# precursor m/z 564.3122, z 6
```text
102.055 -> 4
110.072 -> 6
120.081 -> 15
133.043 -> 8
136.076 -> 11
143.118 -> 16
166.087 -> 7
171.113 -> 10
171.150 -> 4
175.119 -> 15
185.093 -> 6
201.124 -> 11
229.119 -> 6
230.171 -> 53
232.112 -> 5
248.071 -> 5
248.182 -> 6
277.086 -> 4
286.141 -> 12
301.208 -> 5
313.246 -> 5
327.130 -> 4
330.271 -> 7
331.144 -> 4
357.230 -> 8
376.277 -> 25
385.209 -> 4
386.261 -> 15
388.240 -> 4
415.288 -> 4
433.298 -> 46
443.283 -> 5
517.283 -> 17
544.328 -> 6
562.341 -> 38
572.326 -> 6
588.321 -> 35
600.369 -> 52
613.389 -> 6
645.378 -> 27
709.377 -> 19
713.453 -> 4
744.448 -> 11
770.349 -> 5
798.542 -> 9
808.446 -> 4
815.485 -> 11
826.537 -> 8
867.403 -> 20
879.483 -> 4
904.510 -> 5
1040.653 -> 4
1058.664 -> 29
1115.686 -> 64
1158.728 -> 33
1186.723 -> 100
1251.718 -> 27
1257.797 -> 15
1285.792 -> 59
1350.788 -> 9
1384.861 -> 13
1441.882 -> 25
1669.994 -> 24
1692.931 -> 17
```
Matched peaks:
- y1 +K[+229.1629], 376.277
- y2 +G, 433.298
- y3 +E, 562.341
- y4 +M[+15.9949], 709.377
- y5 +V, 808.446
- y6 +A, 879.483
- b1 +[+229.1629]-A, 301.208
- b2 +S, 388.240
- b3 +E, 517.283
- b4 +A, 588.321
- b6 +IK[+229.1629], 1058.664
- b7 +G, 1115.686
- b8 +A, 1186.723
- b9 +V, 1285.792
- b10 +V, 1384.861
- b11 +G, 1441.882
- b13 +ID, 1669.994
- y2-H2O, 415.288
- y3-H2O, 544.328
- y4-CH4SO, 645.378
- y5-CH4SO, 744.448
- y6-CH4SO, 815.485
- b6-H2O, 1040.653
- a8, 1158.728
- a9, 1257.797
- int. AV-CO, 143.118
- int. AV, 171.113
- int. ID-CO, 201.124
- int. ID, 229.119
- int. SC[+57.0215], 248.071
- int. M[+15.9949]E, 277.086
- int. GID, 286.141
- int. C[+57.0215]VA, 331.144
- int. VGID, 385.209
- imm(E), 102.055
- imm(C(cam)), 133.043
- intact tag, 230.171
Matches:
1. [+229.1629]-ASEAIK[+229.1629]GAVVGIDLGTTNSC[+57.0215]VAVM[+15.9949]EGK[+229.1629], 99%
Molecular formula: C136[13C]12H253N34[15N]3O47S2; Calculated monoisotopic mass: 3379.8300 Da; Explained intensity: 72%; Protein's organism: Homo sapiens; Specificity: one end was not made by the enzyme; Stretches of unproven order: I5-K6, I12-D13, L14-V21

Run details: The specimen is from Homo sapiens. The proteins were cleaved with trypsin. The experiment used Q Exactive HF-X as its mass spectrometer. Where isotope peaks gave a fragment's charge, it was converted to its singly charged m/z.